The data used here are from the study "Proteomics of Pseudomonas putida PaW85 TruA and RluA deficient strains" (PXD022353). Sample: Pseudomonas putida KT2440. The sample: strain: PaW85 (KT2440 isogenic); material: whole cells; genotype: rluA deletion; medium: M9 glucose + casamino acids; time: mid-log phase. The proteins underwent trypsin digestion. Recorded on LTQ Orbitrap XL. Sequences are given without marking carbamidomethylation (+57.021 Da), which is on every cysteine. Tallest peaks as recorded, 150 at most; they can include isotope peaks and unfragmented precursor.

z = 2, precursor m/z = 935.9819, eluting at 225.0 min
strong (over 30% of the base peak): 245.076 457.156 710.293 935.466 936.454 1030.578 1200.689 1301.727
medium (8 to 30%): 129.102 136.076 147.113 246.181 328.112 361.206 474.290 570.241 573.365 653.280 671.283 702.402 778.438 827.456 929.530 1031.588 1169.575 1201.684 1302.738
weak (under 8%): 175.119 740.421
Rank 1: [Gln->pyro-Glu]-QTDELTGLTNIEVLDVK - 0.99
Intensity explained: 83%
Bond coverage: 12 of 16
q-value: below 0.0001
Source protein: DNA-directed RNA polymerase subunit beta' (rpoC, Q88QP1)
Order not shown by the fragments: Q1-D3, G7-L8, N10-I11
Ion assignments:
129.102	y1-H2O
147.113	y1
245.076	DE internal
246.181	y2
328.112	b3
361.206	y3
457.156	b4
474.290	y4
570.241	b5
573.365	y5
653.280	b6-H2O
671.283	b6
702.402	y6
710.293	b7-H2O
929.530	y8
1030.578	y9
1031.588	y9 isotope
1169.575	b11
1200.689	y11
1201.684	y11 isotope
1301.727	y12
1302.738	y12 isotope